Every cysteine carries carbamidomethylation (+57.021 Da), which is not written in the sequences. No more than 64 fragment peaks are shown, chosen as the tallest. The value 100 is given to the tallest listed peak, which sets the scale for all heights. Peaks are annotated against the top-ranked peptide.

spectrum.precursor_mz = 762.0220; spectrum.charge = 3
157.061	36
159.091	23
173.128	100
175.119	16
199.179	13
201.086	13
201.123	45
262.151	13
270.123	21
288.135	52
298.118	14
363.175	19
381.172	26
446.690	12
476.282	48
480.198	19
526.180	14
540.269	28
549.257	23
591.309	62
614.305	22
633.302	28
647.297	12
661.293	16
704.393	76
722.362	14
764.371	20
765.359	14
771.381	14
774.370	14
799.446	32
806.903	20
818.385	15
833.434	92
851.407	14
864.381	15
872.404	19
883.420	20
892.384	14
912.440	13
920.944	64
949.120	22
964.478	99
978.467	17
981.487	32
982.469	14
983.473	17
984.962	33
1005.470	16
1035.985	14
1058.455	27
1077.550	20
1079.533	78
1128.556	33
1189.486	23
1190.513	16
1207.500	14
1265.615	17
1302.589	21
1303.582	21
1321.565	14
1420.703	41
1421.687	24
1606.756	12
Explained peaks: 175.119 -> y_1 +R, 262.151 -> y_2 +S, 476.282 -> y_4 +TL, 591.309 -> y_5 +D, 704.393 -> y_6 +L, 833.434 -> y_7 +E, 964.478 -> y_8 +M, 1077.550 -> y_9 +L, 1606.756 -> y_13, 872.404 -> y_14(2+) +H, 984.962 -> y_16(2+) +PQ, 864.381 -> b_6, 1207.500 -> b_9 +PDM, 298.118 -> b_2-18, 1058.455 -> b_8-18, 1189.486 -> b_9-18, 288.135 -> a_2, 173.128 -> int(LS-28), 201.123 -> int(LS), 363.175 -> int(PQH), 549.257 -> int(WPQH), 159.091 -> imm(W)
Candidate: EWPQHWPDMLMELDTLSR
Confidence: 0.99
Elemental formula: C102H150N26O30S2; Calculated mass: 2283.0453 Da; Precursor error: -0.5 ppm; Cleavages seen: 12 of 17; Precursor neutral mass: 2283.044 Da; Stretches of unproven order: E1-W2, P3-Q4, P7-M9, T15-L16

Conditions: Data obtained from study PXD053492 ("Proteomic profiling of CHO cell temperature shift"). Sample source (organism): Cricetulus griseus. Cells were lysed in RIPA buffer with sonication, then digested with trypsin by semi-automated SP3. Peptides were separated by nano C18 reversed-phase LC with a 150 min gradient and analysed by Orbitrap DDA (top 20 HCD) in positive mode. Sample conditions: strain: CHO-K1 (monoclonal antibody producing); material: cells; medium: SFM-II; treatment: 37 °C (no shift). Proteolysis: trypsin. Instrument and fragmentation method: Orbitrap Eclipse, HCD.